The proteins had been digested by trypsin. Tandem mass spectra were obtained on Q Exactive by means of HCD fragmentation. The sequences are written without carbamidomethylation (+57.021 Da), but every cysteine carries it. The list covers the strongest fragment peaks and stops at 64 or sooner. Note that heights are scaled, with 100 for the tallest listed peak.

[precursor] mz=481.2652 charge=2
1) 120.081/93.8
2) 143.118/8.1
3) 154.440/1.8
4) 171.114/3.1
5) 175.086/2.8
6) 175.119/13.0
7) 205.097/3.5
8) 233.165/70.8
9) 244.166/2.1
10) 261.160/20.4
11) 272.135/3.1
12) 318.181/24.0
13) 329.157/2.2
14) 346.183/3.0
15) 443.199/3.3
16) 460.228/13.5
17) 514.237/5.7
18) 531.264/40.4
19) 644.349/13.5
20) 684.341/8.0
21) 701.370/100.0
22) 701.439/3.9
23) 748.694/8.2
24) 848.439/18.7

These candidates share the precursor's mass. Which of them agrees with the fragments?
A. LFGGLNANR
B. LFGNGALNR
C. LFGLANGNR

Choice C, LFGLANGNR. Matched fragment ions of the b and y series: 6 for A, 6 for B and 9 for C.

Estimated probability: 99%
Fragment ions:
mz,ion
175.12,y1
346.18,y3
460.23,y4
531.26,y5
644.35,y6
701.37,y7
848.44,y8
261.16,b2
318.18,b3
272.14,y2-17
329.16,y3-17
443.20,y4-17
514.24,y5-17
684.34,y7-17
233.17,a2
143.12,internal GL-28
171.11,internal GL
205.10,internal FG
120.08,F immonium